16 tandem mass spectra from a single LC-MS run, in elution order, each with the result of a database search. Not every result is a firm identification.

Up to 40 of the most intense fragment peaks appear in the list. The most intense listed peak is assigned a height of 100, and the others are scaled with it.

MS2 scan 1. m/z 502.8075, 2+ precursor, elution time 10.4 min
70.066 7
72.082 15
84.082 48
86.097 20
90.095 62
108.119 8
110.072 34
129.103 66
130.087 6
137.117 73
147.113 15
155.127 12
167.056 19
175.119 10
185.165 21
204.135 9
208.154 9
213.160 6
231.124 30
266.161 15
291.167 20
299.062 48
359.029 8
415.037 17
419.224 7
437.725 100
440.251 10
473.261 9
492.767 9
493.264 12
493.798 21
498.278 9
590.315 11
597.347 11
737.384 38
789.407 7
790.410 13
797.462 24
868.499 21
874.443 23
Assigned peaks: 72.082: imm(V), 86.097: imm(L/I), 137.117: y1-H2O, 155.127: y1, 208.154: b2, 266.161: y2-NH3, 493.798: parent-H2O++, 498.278: y4, 597.347: y5, 797.462: y7, 868.499: y8
Putative IDs:
1) K[Label:13C(6)15N(2)]ASIVTNQK[Label:13C(6)15N(2)] 80%
2) another sequence or form 20%
Measured neutral mass: 1003.600 Da

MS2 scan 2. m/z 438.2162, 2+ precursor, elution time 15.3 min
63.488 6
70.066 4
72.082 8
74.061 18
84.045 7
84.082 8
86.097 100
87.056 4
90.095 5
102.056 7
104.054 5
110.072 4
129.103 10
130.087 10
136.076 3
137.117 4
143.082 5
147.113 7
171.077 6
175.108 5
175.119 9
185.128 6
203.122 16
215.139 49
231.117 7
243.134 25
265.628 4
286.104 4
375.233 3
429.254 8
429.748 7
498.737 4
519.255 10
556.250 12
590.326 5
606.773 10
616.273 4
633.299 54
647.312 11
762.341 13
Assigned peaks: 84.045: imm(Q-NH3), 86.097: imm(L/I), 143.082: a2, 171.077: b2, 175.119: y1, 286.104: b3, 375.233: y3, 590.326: y5
Putative IDs:
1) [Delta:H(2)C(2)]-SGDSQLSR 25%
2) another sequence or form 75%
Measured neutral mass: 874.418 Da

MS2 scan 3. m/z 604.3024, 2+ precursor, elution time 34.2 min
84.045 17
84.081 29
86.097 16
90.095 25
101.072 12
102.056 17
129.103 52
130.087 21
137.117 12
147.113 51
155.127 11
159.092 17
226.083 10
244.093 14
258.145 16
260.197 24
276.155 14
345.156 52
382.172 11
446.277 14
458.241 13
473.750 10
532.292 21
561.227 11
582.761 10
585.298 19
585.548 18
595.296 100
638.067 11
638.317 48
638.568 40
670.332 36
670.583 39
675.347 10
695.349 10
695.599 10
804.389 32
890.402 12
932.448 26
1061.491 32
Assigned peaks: 84.045: imm(E-H2O), 84.081: imm(K-NH3), 86.097: imm(L/I), 101.072: imm(Q), 102.056: imm(E), 129.103: y1-H2O, 130.087: y1-NH3, 147.113: y1, 258.145: y2-H2O, 276.155: y2, 595.296: parent-H2O++, 675.347: b5, 804.389: b6, 932.448: b7, 1061.491: b8
Putative IDs:
1) [Acetyl]-ALREYEQEK 50%
2) another sequence or form 50%
Measured neutral mass: 1206.590 Da

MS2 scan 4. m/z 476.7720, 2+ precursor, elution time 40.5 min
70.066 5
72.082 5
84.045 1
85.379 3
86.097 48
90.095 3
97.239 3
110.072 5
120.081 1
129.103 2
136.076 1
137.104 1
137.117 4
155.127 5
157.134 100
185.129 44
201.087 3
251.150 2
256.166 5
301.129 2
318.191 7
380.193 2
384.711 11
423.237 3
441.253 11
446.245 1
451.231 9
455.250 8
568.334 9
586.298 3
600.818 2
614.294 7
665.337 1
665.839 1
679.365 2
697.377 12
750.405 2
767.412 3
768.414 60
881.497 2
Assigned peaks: 84.045: imm(E-H2O), 86.097: imm(L/I), 110.072: imm(H), 136.076: imm(Y), 137.117: y1-H2O, 155.127: y1, 157.134: a2, 185.129: b2, 201.087: int AE, 251.150: int LH, 256.166: b3, 301.129: int HY, 318.191: y2, 380.193: int ELH, 384.711: y6++, 441.253: y7++, 451.231: int AELH, 455.250: y3, 568.334: y4, 679.365: y5-H2O, 697.377: y5, 750.405: y6-H2O, 768.414: y6, 881.497: y7
Putative IDs:
1) ALAELHYK[Label:13C(6)15N(2)] 99%
Bonds covered: 7 of 7; Protein match: Nuclear autoantigenic sperm protein homolog (Nasp, Q9I7K6); Taxon: Drosophila melanogaster; Measured neutral mass: 951.529 Da

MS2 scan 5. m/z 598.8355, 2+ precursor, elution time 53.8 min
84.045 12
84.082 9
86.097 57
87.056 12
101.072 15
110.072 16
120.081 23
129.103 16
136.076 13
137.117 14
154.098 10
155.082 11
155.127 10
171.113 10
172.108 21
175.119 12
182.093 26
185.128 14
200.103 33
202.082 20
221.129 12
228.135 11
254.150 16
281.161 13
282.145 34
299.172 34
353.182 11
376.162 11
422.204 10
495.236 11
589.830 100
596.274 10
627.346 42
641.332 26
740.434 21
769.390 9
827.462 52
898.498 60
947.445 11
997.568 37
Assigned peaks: 84.045: imm(Q-NH3), 86.097: imm(L/I), 87.056: imm(N), 101.072: a1, 171.113: int AV, 172.108: a2, 182.093: b2-H2O, 185.128: y1, 200.103: b2, 228.135: int IN, 281.161: b3-H2O, 282.145: b3-NH3, 299.172: b3, 353.182: b4-NH3, 589.830: parent-H2O++, 627.346: y5, 740.434: y6, 827.462: y7, 898.498: y8, 997.568: y9
Putative IDs:
1) QAVASINTNIR[Label:13C(6)15N(4)] 99%
Bonds covered: 6 of 10; Protein match: tRNA (guanine(26)-N(2))-dimethyltransferase (Trm1, Q9VK89); Taxon: Drosophila melanogaster; Measured neutral mass: 1195.656 Da

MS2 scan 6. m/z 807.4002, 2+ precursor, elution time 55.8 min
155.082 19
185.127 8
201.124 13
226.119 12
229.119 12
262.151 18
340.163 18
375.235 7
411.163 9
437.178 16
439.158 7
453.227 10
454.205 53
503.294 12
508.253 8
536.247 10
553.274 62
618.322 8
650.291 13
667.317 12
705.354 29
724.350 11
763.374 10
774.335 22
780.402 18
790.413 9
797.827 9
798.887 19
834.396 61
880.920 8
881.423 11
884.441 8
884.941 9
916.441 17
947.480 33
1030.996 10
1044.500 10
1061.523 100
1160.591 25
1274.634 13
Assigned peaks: 155.082: b2, 201.124: int IS, 226.119: b3, 262.151: y2, 340.163: b4, 375.235: y3, 437.178: b5-NH3, 454.205: b5, 503.294: y4, 536.247: b6-NH3, 553.274: b6, 618.322: y5, 650.291: b7-NH3, 667.317: b7, 705.354: y6, 763.374: b8-NH3, 780.402: b8, 798.887: parent-NH3++, 834.396: y7, 947.480: y8, 1044.500: y9-NH3, 1061.523: y9, 1160.591: y10, 1274.634: y11
Putative IDs:
1) [Delta:H(2)C(2)]-AGANNVNIESDQISR 80%
2) another sequence or form 20%
Measured neutral mass: 1612.786 Da

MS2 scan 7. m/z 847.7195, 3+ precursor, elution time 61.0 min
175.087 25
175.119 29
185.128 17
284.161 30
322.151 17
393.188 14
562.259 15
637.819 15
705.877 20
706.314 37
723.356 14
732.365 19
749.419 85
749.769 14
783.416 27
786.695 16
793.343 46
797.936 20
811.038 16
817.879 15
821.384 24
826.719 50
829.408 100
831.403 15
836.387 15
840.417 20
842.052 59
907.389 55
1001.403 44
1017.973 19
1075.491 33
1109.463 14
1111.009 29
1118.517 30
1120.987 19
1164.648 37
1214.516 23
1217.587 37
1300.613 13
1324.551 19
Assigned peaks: 175.119: y1, 284.161: b3-H2O, 562.259: y5, 706.314: y7, 793.343: y8, 817.879: b15++, 907.389: y9, 1109.463: y10, 1118.517: b11, 1217.587: b12, 1300.613: b13-H2O, 1324.551: y12
Putative IDs:
1) STIYTGSHDGVVTNW[Oxidation]NSGSGTNDR 40%
2) another sequence or form 60%
Measured neutral mass: 2540.137 Da

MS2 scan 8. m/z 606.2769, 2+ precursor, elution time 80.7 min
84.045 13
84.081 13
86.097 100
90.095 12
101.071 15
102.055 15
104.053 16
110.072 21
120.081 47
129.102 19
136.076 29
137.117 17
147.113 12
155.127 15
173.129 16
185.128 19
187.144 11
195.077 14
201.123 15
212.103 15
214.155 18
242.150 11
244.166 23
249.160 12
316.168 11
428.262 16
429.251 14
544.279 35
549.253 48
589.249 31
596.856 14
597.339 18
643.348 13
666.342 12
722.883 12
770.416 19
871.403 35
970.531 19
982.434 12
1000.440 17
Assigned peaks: 84.045: imm(E-H2O), 86.097: imm(L/I), 102.055: imm(E), 104.053: imm(M), 185.128: y1, 195.077: b2-NH3, 212.103: b2, 316.168: y2, 429.251: y3, 544.279: y4, 549.253: y8++, 643.348: y5, 871.403: y6, 982.434: y7-H2O, 1000.440: y7
Putative IDs:
1) NPEC[Nethylmaleimide]VDIMR[Label:13C(6)15N(4)] 99%
Bonds covered: 8 of 8; Protein match: JIL-1 anchoring and stabilizing protein, isoform A (Jasper, Q9VAA9); Taxon: Drosophila melanogaster; Measured neutral mass: 1210.539 Da

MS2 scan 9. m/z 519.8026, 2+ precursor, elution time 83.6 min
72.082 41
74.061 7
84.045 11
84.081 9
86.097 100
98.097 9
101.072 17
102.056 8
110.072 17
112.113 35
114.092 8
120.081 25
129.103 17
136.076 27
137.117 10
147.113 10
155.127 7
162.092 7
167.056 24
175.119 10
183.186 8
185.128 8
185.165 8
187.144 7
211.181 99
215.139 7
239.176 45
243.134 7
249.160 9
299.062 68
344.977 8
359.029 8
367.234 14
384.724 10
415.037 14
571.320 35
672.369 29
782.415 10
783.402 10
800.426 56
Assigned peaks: 72.082: imm(V), 74.061: imm(T), 84.045: imm(E-H2O), 86.097: imm(L/I), 98.097: a1, 101.072: imm(Q), 102.056: imm(E), 175.119: y1, 211.181: a2, 239.176: b2, 367.234: b3, 571.320: y5, 672.369: y6, 782.415: y7-H2O, 783.402: y7-NH3, 800.426: y7
Putative IDs:
1) [Delta:H(2)C(2)]-VLQTPEVAR 65%
2) another sequence or form 35%
Measured neutral mass: 1037.591 Da

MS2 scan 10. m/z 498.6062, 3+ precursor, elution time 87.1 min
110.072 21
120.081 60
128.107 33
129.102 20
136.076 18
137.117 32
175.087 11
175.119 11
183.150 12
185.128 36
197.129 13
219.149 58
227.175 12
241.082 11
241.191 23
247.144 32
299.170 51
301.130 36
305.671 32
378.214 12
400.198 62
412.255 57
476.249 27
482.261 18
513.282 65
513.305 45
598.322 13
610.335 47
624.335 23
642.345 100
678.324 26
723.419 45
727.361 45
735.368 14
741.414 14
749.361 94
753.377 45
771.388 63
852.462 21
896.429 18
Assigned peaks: 110.072: imm(H), 136.076: imm(Y), 185.128: y1, 299.170: y2, 301.130: b2, 305.671: b5++, 400.198: b3, 412.255: y3, 482.261: y8-H2O++, 513.282: b4, 513.305: y4, 598.322: b10++, 610.335: b5, 624.335: y5-H2O, 642.345: y5, 723.419: b6, 753.377: y6-H2O, 771.388: y6, 852.462: b7
Putative IDs:
1) YHVLPLEETLNR[Label:13C(6)15N(4)] 99%
Bonds covered: 10 of 11; Measured neutral mass: 1492.797 Da

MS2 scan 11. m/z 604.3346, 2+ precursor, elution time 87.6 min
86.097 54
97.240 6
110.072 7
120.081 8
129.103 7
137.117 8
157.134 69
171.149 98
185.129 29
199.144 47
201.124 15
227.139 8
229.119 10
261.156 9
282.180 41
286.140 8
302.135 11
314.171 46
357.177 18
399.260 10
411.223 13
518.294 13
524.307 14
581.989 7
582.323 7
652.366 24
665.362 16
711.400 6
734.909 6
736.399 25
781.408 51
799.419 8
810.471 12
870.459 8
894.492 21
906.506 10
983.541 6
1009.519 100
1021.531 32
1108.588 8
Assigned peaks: 86.097: imm(L/I), 120.081: imm(F), 129.103: y1-H2O, 157.134: a2, 185.129: b2, 261.156: y2, 286.140: int IDG, 357.177: b4, 518.294: y5, 665.362: y6, 736.399: y7, 906.506: y9, 1021.531: y10
Putative IDs:
1) AIDGLAFGTVNK with an M+2 precursor 99%
Bonds covered: 7 of 11; Protein match: Uncharacterized protein, isoform B (Dmel\CG7737, A0A0B4LET0); Taxon: Drosophila melanogaster; Measured neutral mass: 1206.655 Da (M+2 peak)

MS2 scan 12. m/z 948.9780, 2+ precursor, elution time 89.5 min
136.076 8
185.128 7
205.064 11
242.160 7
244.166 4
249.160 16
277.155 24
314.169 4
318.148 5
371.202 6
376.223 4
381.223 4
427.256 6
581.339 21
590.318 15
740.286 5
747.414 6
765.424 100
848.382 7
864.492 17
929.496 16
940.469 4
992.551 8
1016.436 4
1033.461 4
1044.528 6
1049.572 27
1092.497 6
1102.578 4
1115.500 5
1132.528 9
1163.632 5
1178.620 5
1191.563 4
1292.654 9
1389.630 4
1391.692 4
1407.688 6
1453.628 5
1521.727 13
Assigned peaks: 136.076: imm(Y), 242.160: y2, 249.160: a2, 277.155: b2, 371.202: y3, 376.223: b3, 581.339: y5, 747.414: y7-H2O, 765.424: y7, 848.382: b7, 864.492: y8, 940.469: parent-NH3++, 992.551: y10, 1016.436: b10-NH3, 1033.461: b10, 1049.572: y11, 1115.500: b11-NH3, 1132.528: b11, 1178.620: y12, 1292.654: y13, 1407.688: y14, 1521.727: y15
Putative IDs:
1) YLVNDNEGGAVPSPLESK[Label:13C(6)15N(2)] 99%
Bonds covered: 12 of 17; Protein match: Phosphatidylinositol-3-phosphatase SAC1 (Sac1, Q9W0I6); Taxon: Drosophila melanogaster; Measured neutral mass: 1895.941 Da

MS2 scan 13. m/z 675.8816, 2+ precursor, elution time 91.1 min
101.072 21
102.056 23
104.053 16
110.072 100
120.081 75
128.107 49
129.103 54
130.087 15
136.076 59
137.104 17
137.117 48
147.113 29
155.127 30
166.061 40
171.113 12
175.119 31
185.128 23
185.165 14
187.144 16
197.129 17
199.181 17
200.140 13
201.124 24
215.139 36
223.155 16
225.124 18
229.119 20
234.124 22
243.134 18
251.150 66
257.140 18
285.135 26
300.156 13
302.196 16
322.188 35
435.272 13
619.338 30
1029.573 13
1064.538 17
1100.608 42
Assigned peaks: 102.056: imm(E), 110.072: imm(H), 120.081: imm(F), 137.117: y1-H2O, 155.127: y1, 223.155: a2, 251.150: b2, 302.196: y2, 322.188: b3, 435.272: b4, 619.338: y11++, 1029.573: y9, 1100.608: y10
Putative IDs:
1) IHALEATIAEFK[Label:13C(6)15N(2)] 99%
Bonds covered: 6 of 11; Measured neutral mass: 1349.749 Da

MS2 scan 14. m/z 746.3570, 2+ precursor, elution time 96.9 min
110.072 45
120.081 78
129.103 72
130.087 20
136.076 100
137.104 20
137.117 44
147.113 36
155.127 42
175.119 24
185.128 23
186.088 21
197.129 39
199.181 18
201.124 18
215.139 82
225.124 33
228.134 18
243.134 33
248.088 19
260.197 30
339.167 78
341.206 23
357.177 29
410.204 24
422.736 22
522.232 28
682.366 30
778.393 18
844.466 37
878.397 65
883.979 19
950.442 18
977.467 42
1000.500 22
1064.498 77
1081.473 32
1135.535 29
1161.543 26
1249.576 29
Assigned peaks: 120.081: imm(F), 137.117: y1-H2O, 155.127: y1, 186.088: int NA, 215.139: a2, 225.124: b2-H2O, 228.134: int LN, 243.134: b2, 339.167: b3-H2O, 341.206: y2, 357.177: b3, 410.204: b4-H2O, 878.397: y6, 977.467: y7, 1000.500: y8-CH4SO, 1064.498: y8, 1135.535: y9, 1249.576: y10
Putative IDs:
1) ELNASVM[Oxidation]QDFWK[Label:13C(6)15N(2)] 98%
Bonds covered: 7 of 11; Protein match: Drebrin-like protein (Abp1, Q9VU84); Taxon: Drosophila melanogaster; Measured neutral mass: 1490.699 Da

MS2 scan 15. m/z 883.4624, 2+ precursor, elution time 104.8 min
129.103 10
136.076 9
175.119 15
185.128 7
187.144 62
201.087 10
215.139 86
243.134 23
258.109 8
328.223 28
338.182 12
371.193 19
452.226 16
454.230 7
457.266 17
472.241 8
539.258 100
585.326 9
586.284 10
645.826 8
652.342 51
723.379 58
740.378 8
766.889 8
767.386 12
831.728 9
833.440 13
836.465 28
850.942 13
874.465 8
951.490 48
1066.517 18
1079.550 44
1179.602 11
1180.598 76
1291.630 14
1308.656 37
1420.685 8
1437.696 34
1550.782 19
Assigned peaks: 136.076: imm(Y), 175.119: y1, 185.128: int LA, 187.144: a2, 215.139: b2, 243.134: int LE, 258.109: int EQ, 328.223: b3, 338.182: y2, 371.193: int LEQ, 452.226: y3, 457.266: b4, 472.241: int LEQT, 539.258: y4, 585.326: b5, 645.826: y11-H2O++, 652.342: y5, 723.379: y6, 766.889: y13-H2O++, 767.386: y13-NH3++, 836.465: y7, 951.490: y8, 1079.550: y9, 1180.598: y10, 1291.630: y11-NH3, 1308.656: y11, 1420.685: y12-NH3, 1437.696: y12, 1550.782: y13
Putative IDs:
1) TILEQTQDLAISNYR with an M+1 precursor 99%
Bonds covered: 13 of 14; Protein match: Conserved oligomeric Golgi complex subunit 8 (Cog8, Q9VKH0); Taxon: Drosophila melanogaster; Measured neutral mass: 1764.910 Da (M+1 peak)

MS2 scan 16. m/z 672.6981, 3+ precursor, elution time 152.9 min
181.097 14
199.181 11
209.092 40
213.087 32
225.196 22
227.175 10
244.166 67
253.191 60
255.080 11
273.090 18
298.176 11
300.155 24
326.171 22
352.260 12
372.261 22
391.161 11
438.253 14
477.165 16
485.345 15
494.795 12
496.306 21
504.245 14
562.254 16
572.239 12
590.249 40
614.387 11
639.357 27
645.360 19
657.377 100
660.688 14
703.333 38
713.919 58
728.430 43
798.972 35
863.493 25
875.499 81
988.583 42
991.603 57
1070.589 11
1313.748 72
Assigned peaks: 199.181: int IL-CO, 213.087: int PD, 227.175: int IL, 244.166: y2, 273.090: b2-H2O, 300.155: int EGI, 326.171: int LPD, 372.261: y3, 391.161: int FNE, 438.253: y7++, 477.165: b4, 485.345: y4, 494.795: y8++, 504.245: int LFNE, 562.254: a5, 572.239: b5-H2O, 590.249: b5, 614.387: y5, 657.377: y11++, 703.333: b6, 713.919: y12++, 728.430: y6, 798.972: y14++, 863.493: y15++, 875.499: y7, 988.583: y8, 1313.748: y11
Putative IDs:
1) [Acetyl]-M[Oxidation]TEGILPDILFNELKPK 80%
2) another sequence or form 20%
Measured neutral mass: 2015.072 Da

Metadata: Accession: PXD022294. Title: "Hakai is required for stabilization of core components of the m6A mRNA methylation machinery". Sample source (organism): Drosophila melanogaster. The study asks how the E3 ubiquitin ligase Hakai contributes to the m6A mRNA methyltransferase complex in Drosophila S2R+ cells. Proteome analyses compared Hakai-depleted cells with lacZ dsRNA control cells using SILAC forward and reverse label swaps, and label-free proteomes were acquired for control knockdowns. Experimental condition: strain: S2R+; material: cells; silac mix: Hakai knockdown (heavy) vs lacZ control knockdown (light), forward. Peptides were generated by digestion with trypsin. MS instrument: Q Exactive Plus | fragmentation: HCD.